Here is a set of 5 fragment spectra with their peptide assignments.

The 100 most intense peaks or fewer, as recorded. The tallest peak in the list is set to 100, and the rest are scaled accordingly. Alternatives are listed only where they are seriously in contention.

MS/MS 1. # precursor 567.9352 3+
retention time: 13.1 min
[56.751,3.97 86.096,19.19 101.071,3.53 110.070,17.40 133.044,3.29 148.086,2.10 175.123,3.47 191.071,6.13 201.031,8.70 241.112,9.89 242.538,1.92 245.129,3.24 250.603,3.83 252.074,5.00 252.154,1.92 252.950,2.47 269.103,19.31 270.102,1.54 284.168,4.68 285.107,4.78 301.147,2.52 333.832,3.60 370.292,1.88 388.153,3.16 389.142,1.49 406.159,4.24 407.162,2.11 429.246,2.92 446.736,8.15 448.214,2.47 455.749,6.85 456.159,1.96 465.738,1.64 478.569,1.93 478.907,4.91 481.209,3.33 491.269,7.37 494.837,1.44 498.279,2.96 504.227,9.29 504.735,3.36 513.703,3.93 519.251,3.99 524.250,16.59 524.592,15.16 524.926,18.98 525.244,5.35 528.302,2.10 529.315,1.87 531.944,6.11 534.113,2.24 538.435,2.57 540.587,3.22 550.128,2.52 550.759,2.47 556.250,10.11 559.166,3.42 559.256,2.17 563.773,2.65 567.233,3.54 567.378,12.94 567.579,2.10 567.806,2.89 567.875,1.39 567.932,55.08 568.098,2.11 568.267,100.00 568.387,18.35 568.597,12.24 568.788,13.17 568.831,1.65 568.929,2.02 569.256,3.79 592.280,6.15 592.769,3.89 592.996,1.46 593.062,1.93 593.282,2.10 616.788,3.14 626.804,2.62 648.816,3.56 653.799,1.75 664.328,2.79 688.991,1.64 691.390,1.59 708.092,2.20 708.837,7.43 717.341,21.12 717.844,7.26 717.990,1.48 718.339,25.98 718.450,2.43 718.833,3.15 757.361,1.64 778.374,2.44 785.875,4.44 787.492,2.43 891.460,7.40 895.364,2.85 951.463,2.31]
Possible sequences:
* MHHIGC(+57.02)QLC(+57.02)FSRR (fairly confident)
Modifications: carbamidomethylation on C6 and carbamidomethylation on C9
Chemical formula: C70H112N26O18S3
Share of listed intensity explained: 49%
Ions assigned: y8²⁺ = 563.773 | y9²⁺ = 592.280 | y10²⁺ = 648.816 | y11²⁺ = 717.341 | y11³⁺ = 478.569 | y12²⁺ = 785.875 | y12³⁺ = 524.250 | b2 = 269.103 | b3 = 406.159 | b4 = 519.251 | y11-NH3²⁺ = 708.837 | b3-H2O = 388.153 | a2 = 241.112 | precursor³⁺ = 567.932 | immonium L/I = 86.096 | immonium Q = 101.071 | immonium H = 110.070 | immonium C(cam) = 133.044 | b3 13C = 407.162 | precursor³⁺ 13C = 568.267 | precursor³⁺ 13C2 = 568.597 | precursor³⁺ 13C3 = 568.929 | y11²⁺ 13C = 717.844

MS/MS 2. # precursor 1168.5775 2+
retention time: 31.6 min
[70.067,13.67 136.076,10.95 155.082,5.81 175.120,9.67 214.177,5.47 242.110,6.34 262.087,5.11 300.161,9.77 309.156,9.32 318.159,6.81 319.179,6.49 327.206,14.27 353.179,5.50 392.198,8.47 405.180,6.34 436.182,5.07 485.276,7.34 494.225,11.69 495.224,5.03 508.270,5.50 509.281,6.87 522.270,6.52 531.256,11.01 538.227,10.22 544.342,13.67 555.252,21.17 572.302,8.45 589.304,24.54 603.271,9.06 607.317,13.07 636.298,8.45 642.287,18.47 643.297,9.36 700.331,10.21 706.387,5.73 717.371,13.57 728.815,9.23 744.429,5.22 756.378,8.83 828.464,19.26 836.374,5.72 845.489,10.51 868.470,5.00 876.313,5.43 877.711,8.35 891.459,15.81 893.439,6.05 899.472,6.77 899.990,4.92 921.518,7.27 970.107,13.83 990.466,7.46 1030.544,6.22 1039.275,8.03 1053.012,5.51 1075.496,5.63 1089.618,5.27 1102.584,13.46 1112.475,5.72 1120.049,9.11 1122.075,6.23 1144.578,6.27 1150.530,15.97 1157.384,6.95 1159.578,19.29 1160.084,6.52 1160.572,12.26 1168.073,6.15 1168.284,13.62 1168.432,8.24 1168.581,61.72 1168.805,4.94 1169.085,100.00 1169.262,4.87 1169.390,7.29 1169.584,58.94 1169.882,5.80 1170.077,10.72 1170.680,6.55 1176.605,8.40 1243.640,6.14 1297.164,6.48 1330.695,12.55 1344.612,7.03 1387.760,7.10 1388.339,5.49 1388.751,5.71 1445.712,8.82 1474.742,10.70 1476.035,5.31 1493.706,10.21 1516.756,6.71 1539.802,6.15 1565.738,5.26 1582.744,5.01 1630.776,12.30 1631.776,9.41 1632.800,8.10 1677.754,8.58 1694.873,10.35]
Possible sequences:
* IGTTYAVNADSVFELLSYNMK (confident)
Modifications: none
Chemical formula: C105H162N24O34S
Share of listed intensity explained: 44%
Ions assigned: y3 = 392.198 | y4 = 555.252 | y5 = 642.287 | y7 = 868.470 | y9 = 1144.578 | y10 = 1243.640 | y11 = 1330.695 | y12 = 1445.712 | y13 = 1516.756 | y14 = 1630.776 | b6 = 607.317 | b7 = 706.387 | b9 = 891.459 | b16 = 1694.873 | y4-NH3 = 538.227 | b6-H2O = 589.304 | b11-H2O = 1075.496 | precursor-H2O²⁺ = 1159.578 | precursor²⁺ = 1168.581 | immonium Y = 136.076 | precursor-H2O²⁺ 13C = 1160.084 | precursor²⁺ 13C = 1169.085 | precursor²⁺ 13C2 = 1169.584 | precursor²⁺ 13C3 = 1170.077 | y14 13C = 1631.776

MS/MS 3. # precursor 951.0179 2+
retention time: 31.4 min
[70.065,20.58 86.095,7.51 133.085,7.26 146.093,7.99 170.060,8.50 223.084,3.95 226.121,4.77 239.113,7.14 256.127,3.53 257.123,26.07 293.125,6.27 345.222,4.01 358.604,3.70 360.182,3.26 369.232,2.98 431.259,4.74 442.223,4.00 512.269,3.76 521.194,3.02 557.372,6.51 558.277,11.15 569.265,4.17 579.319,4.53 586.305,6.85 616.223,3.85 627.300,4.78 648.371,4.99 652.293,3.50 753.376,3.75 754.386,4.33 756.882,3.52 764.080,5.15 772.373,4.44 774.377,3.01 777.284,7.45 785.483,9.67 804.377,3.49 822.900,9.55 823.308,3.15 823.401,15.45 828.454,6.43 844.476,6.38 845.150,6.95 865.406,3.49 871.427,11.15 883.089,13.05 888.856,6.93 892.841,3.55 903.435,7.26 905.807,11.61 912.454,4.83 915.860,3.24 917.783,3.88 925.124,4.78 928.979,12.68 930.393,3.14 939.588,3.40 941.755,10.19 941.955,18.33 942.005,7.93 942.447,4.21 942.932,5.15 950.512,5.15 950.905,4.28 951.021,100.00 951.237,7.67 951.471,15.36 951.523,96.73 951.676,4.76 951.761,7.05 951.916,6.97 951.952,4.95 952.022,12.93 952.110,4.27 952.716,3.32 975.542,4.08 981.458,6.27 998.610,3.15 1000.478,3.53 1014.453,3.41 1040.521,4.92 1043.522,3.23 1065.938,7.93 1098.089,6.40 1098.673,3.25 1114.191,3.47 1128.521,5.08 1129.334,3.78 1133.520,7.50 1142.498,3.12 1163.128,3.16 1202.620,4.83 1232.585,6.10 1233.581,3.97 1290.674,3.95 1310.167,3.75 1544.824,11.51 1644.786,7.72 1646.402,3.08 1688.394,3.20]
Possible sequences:
* LPFTSEEVNVIDVLGLR (fairly confident)
Modifications: none
Chemical formula: C86H141N21O27
Share of listed intensity explained: 33%
Ions assigned: y3 = 345.222 | y5 = 557.372 | y7 = 785.483 | b7 = 804.377 | b8 = 903.435 | precursor-H2O²⁺ = 942.005 | precursor²⁺ = 951.021 | immonium P = 70.065 | immonium L/I = 86.095 | precursor²⁺ 13C = 951.523
Another precursor seems to contribute: QQPSDLVDFAVDYFTR, charge 2, m/z 950.96; its peaks: b2 = 257.123 | y7 = 871.427 | y9 = 1133.520 | y10 = 1232.585 | y14 = 1644.786

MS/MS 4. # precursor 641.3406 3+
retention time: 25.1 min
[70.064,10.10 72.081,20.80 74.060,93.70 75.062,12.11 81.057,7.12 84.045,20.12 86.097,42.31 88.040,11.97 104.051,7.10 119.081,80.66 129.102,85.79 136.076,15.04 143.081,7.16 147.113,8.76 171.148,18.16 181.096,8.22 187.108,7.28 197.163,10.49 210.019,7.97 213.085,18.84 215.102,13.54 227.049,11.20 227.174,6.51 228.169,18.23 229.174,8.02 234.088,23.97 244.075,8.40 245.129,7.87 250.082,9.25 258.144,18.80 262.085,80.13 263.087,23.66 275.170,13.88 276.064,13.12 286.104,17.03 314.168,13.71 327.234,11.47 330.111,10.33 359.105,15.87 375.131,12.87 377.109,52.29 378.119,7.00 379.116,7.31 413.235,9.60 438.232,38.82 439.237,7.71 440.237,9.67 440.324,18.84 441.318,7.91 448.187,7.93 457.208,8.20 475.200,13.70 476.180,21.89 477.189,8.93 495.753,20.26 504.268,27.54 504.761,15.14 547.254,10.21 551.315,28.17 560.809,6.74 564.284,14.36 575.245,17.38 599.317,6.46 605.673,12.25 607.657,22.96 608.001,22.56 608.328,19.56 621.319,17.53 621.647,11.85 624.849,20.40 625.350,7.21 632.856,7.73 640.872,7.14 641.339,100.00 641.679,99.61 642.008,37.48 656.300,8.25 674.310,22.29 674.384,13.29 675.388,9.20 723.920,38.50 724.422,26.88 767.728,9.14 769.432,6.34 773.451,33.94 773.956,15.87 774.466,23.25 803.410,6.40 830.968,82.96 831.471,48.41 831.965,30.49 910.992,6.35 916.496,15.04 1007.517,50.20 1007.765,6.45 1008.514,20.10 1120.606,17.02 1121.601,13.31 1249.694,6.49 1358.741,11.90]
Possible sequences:
* TC(+57.02)DVVVKLPDMILYQK (confident)
Modifications: carbamidomethylation on C2
Chemical formula: C86H144N20O25S2
Share of listed intensity explained: 75%
Ions assigned: y1 = 147.113 | y1²⁺ = 74.060 | y2 = 275.170 | y3 = 438.232 | y4 = 551.315 | y8 = 1007.517 | y8²⁺ = 504.268 | y9 = 1120.606 | y9²⁺ = 560.809 | y10²⁺ = 624.849 | y11²⁺ = 674.384 | y12²⁺ = 723.920 | y13²⁺ = 773.451 | y14²⁺ = 830.968 | y15²⁺ = 910.992 | y15³⁺ = 607.657 | b2 = 262.085 | b3 = 377.109 | b4 = 476.180 | b5 = 575.245 | b6 = 674.310 | b10²⁺ = 564.284 | y1-H2O = 129.102 | y2-NH3 = 258.144 | y8-NH3²⁺ = 495.753 | b2-H2O = 244.075 | b3-H2O = 359.105 | b6-H2O = 656.300 | a2 = 234.088 | a4 = 448.187 | a5 = 547.254 | precursor³⁺ = 641.339 | DV-CO internal = 187.108 | PD internal = 213.085 | DV internal = 215.102 | IL internal = 227.174 | VK internal = 228.169 | MI internal = 245.129 | C(+57.02)D internal = 276.064 | DVV internal = 314.168 | C(+57.02)DV internal = 375.131 | DVVV internal = 413.235 | VVKL internal = 440.324 | LPDM internal = 457.208 | immonium P = 70.064 | immonium V = 72.081 | immonium Q-NH3 = 84.045 | immonium L/I = 86.097 | immonium D = 88.040 | immonium M = 104.051 | immonium Y = 136.076 | b2 13C = 263.087 | y3 13C = 439.237 | y10²⁺ 13C = 625.350 | precursor³⁺ 13C = 641.679 | precursor³⁺ 13C2 = 642.008 | y12²⁺ 13C = 724.422 | y13²⁺ 13C = 773.956 | y14²⁺ 13C = 831.471 | y8 13C = 1008.514 | y9 13C = 1121.601

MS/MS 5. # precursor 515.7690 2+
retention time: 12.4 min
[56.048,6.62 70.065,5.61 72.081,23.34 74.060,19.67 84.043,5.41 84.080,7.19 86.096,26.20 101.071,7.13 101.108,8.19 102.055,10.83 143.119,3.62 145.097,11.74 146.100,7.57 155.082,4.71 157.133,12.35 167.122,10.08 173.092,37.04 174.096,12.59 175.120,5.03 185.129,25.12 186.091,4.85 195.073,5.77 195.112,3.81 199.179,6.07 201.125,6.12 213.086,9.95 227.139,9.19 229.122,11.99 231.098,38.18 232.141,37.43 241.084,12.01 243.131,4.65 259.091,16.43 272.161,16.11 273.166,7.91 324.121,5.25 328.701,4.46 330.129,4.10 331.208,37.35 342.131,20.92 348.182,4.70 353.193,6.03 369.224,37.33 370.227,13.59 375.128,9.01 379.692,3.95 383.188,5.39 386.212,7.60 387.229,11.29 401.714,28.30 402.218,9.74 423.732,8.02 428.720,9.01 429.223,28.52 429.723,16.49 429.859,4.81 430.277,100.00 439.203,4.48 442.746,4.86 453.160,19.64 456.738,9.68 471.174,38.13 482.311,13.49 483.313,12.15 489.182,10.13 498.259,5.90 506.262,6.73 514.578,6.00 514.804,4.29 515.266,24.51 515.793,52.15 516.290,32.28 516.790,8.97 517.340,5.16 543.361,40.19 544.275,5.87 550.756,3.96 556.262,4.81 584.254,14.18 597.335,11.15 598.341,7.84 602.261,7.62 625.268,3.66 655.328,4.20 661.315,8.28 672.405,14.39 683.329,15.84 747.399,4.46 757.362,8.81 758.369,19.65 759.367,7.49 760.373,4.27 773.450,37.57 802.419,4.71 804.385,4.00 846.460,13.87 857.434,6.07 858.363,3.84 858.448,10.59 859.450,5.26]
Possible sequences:
* TAVEPVC(+57.02)VR (fairly confident)
Modifications: carbamidomethylation on C7
Chemical formula: C43H75N13O14S
Share of listed intensity explained: 16%
Ions assigned: y1 = 175.120 | y7 = 858.448 | b2 = 173.092 | b3 = 272.161 | b5 = 498.259 | b6 = 597.335 | b7 = 757.362 | y8-NH3²⁺ = 456.738 | b2-H2O = 155.082 | b4-H2O = 383.188 | a1 = 74.060 | a2 = 145.097 | immonium P = 70.065 | immonium V = 72.081 | immonium E = 102.055 | b2 13C = 174.096 | b6 13C = 598.341 | y7 13C = 859.450
Another precursor seems to contribute: EETEIVVGR, charge 2, m/z 516.27; its peaks: y2 = 232.141 | b2 = 259.091 | y3 = 331.208 | y4 = 430.277 | b4 = 489.182 | y5 = 543.361 | y6 = 672.405 | y7 = 773.450 | b8 = 857.434

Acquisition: Protein digestion was performed with trypsin. Peptide fragmentation: CID.